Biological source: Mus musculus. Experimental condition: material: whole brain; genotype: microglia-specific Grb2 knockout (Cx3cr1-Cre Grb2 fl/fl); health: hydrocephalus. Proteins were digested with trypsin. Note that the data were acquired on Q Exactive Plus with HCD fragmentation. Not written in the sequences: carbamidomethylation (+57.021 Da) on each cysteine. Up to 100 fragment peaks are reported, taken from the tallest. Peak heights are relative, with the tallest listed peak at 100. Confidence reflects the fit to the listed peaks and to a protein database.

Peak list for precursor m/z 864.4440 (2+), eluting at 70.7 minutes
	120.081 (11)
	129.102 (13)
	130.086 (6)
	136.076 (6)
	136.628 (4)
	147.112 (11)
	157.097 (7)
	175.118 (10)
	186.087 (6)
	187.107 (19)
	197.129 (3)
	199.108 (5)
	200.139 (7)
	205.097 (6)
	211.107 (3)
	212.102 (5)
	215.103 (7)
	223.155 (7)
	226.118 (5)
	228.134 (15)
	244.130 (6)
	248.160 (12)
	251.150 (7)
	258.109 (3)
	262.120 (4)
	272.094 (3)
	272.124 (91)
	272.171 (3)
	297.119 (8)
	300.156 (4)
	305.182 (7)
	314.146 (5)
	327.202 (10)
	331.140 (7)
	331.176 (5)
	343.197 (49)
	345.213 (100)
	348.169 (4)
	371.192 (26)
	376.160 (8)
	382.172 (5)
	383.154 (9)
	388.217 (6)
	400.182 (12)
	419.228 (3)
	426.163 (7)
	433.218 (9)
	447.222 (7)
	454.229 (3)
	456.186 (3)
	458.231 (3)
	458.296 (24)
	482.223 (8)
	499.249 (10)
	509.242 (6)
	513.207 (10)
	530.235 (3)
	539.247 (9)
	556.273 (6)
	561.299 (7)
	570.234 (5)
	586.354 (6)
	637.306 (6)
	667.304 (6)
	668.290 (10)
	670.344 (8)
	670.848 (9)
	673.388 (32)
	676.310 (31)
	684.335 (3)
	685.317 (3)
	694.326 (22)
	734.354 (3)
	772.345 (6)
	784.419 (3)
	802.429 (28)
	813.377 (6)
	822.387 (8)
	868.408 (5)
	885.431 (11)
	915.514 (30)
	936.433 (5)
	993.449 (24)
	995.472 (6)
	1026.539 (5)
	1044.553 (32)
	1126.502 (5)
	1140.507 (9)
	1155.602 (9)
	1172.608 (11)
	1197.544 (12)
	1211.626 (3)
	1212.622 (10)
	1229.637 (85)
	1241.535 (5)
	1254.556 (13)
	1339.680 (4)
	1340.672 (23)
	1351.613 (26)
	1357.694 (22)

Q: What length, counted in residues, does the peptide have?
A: Number of residues: 16.

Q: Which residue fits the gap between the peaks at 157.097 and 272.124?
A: The peaks are 115.027 apart, matching aspartate (D) with residue mass 115.027.

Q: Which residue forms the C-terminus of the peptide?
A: K, lysine.

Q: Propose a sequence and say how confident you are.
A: VGDVQGQELESQLPTK (0.99)

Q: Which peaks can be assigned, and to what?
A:
129.10	a2
130.09	y1-17
147.11	y1
157.10	b2
186.09	internal QG
187.11	internal DV-28
199.11	internal PT
200.14	internal VQ-28
215.10	internal DV
228.13	internal VQ
244.13	a3
248.16	y2
258.11	internal QE
272.12	b3
314.15	internal QGQ
327.20	y3-18
343.20	a4
345.21	y3
371.19	b4
400.18	internal GDVQ
458.30	y4
482.22	b5-17
499.25	b5
539.25	b6-17
556.27	b6
586.35	y5
667.30	b7-17
670.34	y12-18(2+)
670.85	y12-18(2+) 13C
673.39	y6
684.34	b7
784.42	y7-18
802.43	y7
813.38	b8
915.51	y8
1026.54	y9-18
1044.55	y9
1172.61	y10
1211.63	y11-18
1229.64	y11
1339.68	y12-18
1340.67	y12-17
1357.69	y12
Probably co-isolated: FGGNPGGFGNQGGFGNSR, charge 2, m/z 863.89; its peaks: y1 175.12, b2 205.10, b3 262.12, b4 376.16, y4 433.22, b6 530.24, y6 637.31, y7 694.33, y8 822.39, y9 936.43, y10 993.45, y12 1197.54, y13 1254.56, y14 1351.61